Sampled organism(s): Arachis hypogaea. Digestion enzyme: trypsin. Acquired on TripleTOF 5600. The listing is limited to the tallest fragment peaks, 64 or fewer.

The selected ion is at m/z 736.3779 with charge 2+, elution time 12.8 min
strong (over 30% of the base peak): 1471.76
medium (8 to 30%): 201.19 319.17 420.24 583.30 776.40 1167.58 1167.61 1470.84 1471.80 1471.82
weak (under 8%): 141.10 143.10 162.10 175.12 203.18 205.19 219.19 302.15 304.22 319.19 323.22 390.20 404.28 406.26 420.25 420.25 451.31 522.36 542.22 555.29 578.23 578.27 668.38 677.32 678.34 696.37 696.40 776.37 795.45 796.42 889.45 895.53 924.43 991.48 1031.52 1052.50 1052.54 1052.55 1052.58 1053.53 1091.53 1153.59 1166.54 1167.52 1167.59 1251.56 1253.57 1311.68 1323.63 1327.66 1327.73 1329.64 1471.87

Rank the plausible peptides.
[iTRAQ8plex]-DYIVVGSDSGR
ID confidence: 99%

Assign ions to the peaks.
175.12,y1
319.17,y3
677.32,y7
776.40,y8
1052.54,y10
420.24,b1
583.30,b2
696.40,b3
795.45,b4
1153.59,b8
668.38,a3
1471.76,parent

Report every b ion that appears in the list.
b1, b2, b3, b4 and b8.

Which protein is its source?
Splicing factor 3B subunit (Ahy_A09g041801, A0A445BDU9), residues 75 to 85.

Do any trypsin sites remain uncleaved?
No site was missed.